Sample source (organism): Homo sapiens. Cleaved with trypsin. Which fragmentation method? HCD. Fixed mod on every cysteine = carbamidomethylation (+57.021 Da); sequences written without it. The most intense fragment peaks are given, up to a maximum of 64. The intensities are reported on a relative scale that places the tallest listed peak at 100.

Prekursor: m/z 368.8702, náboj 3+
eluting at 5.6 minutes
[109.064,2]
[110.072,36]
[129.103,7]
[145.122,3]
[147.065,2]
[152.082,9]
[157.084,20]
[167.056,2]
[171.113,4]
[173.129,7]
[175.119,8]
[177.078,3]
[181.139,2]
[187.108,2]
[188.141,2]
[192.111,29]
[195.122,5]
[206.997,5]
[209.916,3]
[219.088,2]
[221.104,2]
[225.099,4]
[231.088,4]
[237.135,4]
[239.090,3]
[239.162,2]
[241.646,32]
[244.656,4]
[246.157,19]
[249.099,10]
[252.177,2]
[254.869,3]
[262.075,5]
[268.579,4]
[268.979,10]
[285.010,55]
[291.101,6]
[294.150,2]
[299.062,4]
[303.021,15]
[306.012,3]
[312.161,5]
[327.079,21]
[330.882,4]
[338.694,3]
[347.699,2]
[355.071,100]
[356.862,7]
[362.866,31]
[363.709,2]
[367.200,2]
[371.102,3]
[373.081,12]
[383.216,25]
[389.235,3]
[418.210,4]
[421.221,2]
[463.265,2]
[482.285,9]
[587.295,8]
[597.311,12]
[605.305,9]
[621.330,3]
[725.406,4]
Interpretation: (+42.01)-HSIKDVHAR (almost certain, 99%)
Chemical formula: C47H77N17O14
Monoisotopic mass: 1103.5836 Da
Error: +4.7 ppm
Explained intensity: 39%
Backbone bonds with an ion: 7 of 8
Precursor neutral mass: 1103.589 Da
Order taken from the database: S2-I3
Fragment matches: 110.07 -> imm H, 152.08 -> a1, 175.12 -> y1, 192.11 -> y3++, 241.65 -> y4++, 246.16 -> y2, 249.10 -> b2-H2O, 312.16 -> b5++, 362.87 -> p-H2O+++, 383.22 -> y3, 421.22 -> b7-H2O++, 463.27 -> y8++, 482.29 -> y4, 597.31 -> y5, 605.31 -> b5-H2O, 725.41 -> y6